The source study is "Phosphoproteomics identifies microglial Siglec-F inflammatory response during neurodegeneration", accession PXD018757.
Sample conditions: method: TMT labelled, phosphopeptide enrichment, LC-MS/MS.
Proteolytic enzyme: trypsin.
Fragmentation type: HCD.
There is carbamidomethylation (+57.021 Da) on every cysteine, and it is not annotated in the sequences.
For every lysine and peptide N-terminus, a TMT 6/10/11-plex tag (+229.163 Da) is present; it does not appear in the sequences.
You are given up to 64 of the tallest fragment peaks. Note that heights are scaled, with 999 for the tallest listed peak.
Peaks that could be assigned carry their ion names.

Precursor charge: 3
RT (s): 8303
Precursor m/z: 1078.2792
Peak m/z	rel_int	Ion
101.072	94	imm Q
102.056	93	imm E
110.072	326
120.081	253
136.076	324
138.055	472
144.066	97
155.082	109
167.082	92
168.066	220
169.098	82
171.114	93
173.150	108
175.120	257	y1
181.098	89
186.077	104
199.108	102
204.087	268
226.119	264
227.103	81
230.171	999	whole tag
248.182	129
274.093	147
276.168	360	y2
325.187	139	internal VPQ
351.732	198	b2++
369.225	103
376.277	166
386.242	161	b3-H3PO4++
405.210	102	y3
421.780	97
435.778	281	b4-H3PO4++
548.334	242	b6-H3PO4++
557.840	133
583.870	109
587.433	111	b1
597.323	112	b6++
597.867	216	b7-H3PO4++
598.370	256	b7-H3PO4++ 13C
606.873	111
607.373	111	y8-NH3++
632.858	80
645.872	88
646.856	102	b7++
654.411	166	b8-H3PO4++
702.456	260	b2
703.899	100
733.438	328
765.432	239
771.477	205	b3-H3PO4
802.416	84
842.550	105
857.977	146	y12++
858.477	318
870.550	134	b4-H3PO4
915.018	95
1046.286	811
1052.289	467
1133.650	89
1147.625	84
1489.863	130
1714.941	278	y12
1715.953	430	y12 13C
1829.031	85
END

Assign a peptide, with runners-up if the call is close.
KDS[+79.9663]VPQVLLPEEEKLIIEETR (prob. 0.99)

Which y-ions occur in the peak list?
y1, y2, y3 and y12.

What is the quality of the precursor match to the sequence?
The m/z should be 1078.2731 in theory, so the error is +5.6 ppm.

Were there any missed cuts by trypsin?
The number of missed sites is 2: after K1 and K14.